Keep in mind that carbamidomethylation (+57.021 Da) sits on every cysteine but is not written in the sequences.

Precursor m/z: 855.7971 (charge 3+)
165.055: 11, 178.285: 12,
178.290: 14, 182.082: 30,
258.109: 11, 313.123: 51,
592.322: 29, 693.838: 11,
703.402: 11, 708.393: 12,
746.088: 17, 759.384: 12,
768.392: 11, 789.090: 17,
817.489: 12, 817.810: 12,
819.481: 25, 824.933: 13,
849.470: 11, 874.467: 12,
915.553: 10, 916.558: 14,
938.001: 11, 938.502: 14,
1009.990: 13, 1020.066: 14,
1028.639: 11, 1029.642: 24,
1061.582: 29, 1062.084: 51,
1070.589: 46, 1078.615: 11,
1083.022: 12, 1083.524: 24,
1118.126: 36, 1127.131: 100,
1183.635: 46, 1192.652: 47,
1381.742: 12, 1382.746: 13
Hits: {"KISPFFVPSTIVNMVAGHLTIMY": 0.60, "anything else": 0.40}
Precursor neutral mass: 2564.369 Da
Explained peaks: 182.082 [y1], 313.123 [y2], 759.384 [y6-H2O], 819.481 [b7], 1020.066 [b19^2], 1061.582 [b20-H2O^2], 1062.084 [b20-NH3^2], 1070.589 [b20^2], 1118.126 [b21-H2O^2], 1127.131 [b21^2], 1192.652 [b22^2]

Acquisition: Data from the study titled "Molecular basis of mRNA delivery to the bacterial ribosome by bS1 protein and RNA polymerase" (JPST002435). The sample is from Escherichia coli. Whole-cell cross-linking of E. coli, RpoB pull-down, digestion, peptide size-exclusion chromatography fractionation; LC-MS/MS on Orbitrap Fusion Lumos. Sample conditions: fraction: peptide SEC fraction 7. Digestion was done with trypsin. Spectra from Orbitrap Fusion Lumos, fragmentation method HCD.